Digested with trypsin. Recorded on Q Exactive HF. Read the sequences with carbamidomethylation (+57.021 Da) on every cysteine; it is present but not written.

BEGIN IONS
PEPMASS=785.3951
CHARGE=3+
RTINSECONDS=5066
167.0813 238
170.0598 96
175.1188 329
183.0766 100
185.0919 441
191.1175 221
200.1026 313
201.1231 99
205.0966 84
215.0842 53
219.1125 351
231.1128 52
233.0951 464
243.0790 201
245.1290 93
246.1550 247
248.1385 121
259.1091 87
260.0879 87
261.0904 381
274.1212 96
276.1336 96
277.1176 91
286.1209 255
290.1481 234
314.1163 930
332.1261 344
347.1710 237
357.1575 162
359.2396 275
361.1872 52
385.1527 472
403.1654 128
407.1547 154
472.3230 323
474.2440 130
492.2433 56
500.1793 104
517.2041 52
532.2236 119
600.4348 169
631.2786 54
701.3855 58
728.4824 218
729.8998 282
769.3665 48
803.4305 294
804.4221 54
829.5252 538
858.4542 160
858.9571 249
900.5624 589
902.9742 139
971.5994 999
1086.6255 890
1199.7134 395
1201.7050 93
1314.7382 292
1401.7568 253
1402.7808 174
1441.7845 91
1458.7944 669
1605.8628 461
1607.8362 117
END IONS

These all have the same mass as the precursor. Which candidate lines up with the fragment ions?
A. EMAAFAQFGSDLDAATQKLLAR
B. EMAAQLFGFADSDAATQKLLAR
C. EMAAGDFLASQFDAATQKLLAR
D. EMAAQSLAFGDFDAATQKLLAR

It is A, EMAAFAQFGSDLDAATQKLLAR. b and y ions matched to peaks: 21 for A, 12 for B, 12 for C and 12 for D.

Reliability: 0.99
Peaks accounted for: y1 = 175.1188, int AF-CO = 191.1175, int AQ = 200.1026, int FG = 205.0966, int AF = 219.1125, a2 = 233.0951, b2-H2O = 243.0790, y2 = 246.1550, int QF-CO = 248.1385, int GSD = 260.0879, b2 = 261.0904, int MAA = 274.1212, int QF = 276.1336, int AAF = 290.1481, b3-H2O = 314.1163, b3 = 332.1261, int FAQ = 347.1710, y3 = 359.2396, int AAFA = 361.1872, b4-H2O = 385.1527, b4 = 403.1654, int FGSD = 407.1547, y4 = 472.3230, b5-H2O = 532.2236, y13++ = 701.3855, y6 = 728.4824, y14++ = 729.8998, y15++ = 803.4305, y7 = 829.5252, y16-H2O++ = 858.4542, y16-NH3++ = 858.9571, y8 = 900.5624, y17++ = 902.9742, y9 = 971.5994, y10 = 1086.6255, y11 = 1199.7134, y12 = 1314.7382, y13 = 1401.7568, y14-NH3 = 1441.7845, y14 = 1458.7944, y15 = 1605.8628